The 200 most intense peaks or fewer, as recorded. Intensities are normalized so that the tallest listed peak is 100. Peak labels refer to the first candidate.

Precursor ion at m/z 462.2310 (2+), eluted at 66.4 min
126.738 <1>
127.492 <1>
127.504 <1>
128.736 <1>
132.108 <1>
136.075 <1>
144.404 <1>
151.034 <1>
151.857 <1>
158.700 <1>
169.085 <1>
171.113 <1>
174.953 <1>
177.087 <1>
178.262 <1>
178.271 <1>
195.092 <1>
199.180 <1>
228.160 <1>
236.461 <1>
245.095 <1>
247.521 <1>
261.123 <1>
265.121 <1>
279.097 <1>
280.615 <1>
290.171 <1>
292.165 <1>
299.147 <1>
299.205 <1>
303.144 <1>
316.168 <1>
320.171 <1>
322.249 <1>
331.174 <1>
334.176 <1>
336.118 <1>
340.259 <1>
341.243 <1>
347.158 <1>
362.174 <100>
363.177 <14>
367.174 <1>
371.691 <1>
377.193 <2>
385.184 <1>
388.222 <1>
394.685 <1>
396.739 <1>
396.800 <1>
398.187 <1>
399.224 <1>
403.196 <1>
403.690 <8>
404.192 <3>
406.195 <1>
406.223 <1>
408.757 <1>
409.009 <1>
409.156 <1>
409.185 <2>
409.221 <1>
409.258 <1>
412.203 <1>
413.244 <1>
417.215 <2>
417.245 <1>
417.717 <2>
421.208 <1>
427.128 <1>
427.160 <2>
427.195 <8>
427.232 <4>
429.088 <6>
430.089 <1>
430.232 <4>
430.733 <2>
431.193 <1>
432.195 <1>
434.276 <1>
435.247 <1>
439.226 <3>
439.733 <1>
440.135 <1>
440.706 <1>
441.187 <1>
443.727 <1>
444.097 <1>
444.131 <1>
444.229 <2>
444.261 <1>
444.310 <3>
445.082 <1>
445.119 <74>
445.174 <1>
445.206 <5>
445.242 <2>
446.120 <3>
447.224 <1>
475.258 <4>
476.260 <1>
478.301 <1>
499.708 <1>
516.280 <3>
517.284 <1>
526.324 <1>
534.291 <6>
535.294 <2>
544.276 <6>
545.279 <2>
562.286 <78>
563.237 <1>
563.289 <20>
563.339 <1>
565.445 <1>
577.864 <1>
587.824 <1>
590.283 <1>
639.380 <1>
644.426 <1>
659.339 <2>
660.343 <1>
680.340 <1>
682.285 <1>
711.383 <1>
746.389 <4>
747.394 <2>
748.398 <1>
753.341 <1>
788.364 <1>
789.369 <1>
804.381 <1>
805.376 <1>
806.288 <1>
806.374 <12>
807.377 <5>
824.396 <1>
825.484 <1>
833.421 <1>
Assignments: 265.121 (y2), 362.174 (y3), 475.258 (y4), 590.283 (y5), 753.341 (y6), 171.113 (b2), 334.176 (b3), 562.286 (b5), 659.339 (b6), 806.374 (b7), 316.168 (b3-H2O), 431.193 (b4-H2O), 544.276 (b5-H2O), 788.364 (b7-H2O), 534.291 (a5), 430.232 (prec-CH4SO++), 245.095 (int PM(ox)), 279.097 (int YD), 336.118 (int GYD), 136.075 (imm(Y)), 363.177 (y3 M+1), 430.733 (prec-CH4SO++ M+1), 432.195 (b4-H2O M+1), 476.260 (y4 M+1), 535.294 (a5 M+1), 545.279 (b5-H2O M+1), 563.289 (b5 M+1), 660.343 (b6 M+1), 789.369 (b7-H2O M+1), 807.377 (b7 M+1)
Candidate: LGYDLPM(ox)V (99%)
Error: +0.5 ppm | Explained intensity: 60% | Backbone bonds with an ion: 6 of 7 | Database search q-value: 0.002 | Protein: Spectrin alpha chain, non-erythrocytic 1 (SPTAN1, Q13813) | Position in protein: 2355-2362 | Protein's organism: Homo sapiens | Precursor neutral mass: 922.447 Da | Residues whose order the peaks leave open: L1-G2

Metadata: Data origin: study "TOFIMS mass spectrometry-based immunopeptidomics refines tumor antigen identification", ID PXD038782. This one is from Homo sapiens. Recorded for this sample: extract: HLA ligand immunoaffinity purification; method: Orbitrap Fusion Lumos DDA. The samples were not digested with a protease. How were the ions fragmented? By CID.